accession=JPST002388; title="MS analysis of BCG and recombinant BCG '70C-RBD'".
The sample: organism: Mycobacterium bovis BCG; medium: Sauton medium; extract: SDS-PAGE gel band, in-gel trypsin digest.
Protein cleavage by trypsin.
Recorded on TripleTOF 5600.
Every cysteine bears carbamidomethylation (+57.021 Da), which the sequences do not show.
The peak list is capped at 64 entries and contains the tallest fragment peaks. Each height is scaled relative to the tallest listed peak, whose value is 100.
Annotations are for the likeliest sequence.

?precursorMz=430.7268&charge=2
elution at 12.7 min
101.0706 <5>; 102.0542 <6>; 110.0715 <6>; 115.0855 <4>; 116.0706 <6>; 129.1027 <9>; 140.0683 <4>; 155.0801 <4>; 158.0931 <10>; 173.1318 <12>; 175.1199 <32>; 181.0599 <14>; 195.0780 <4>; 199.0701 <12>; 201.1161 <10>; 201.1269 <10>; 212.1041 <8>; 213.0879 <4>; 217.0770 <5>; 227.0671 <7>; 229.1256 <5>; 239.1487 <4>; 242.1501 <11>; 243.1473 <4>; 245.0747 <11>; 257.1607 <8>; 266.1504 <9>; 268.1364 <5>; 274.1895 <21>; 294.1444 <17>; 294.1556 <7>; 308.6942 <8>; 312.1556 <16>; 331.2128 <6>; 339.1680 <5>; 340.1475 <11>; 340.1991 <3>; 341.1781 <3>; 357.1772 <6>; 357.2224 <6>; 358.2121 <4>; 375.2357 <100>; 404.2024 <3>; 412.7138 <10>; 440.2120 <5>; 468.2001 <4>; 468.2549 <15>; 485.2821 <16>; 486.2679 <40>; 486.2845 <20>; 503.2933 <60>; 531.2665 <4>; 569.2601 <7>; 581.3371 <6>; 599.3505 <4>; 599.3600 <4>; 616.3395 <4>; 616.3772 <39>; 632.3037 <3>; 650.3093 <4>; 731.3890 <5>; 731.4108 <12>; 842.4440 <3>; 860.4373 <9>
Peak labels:
175.1199	y1
274.1895	y2
375.2357	y3
503.2933	y4
616.3772	y5
308.6942	y5^2
731.4108	y6
245.0747	b2
158.0931	y1-NH3
257.1607	y2-NH3
357.2224	y3-H2O
358.2121	y3-NH3
485.2821	y4-H2O
486.2679	y4-NH3
243.1473	y4-H2O^2
599.3505	y5-NH3
227.0671	b2-H2O
340.1475	b3-H2O
468.2001	b4-H2O
569.2601	b5-H2O
102.0542	a1
242.1501	internal-LQ
357.1772	internal-DLQ
101.0706	Imm-Q
Best hit: EDLQTVR, very strong, 99%
Modifications: none
Molecular formula: C35H61N11O14
Calculated mass: 859.4399 Da
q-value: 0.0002
Precursor neutral mass: 859.439 Da
Order not shown by the fragments: none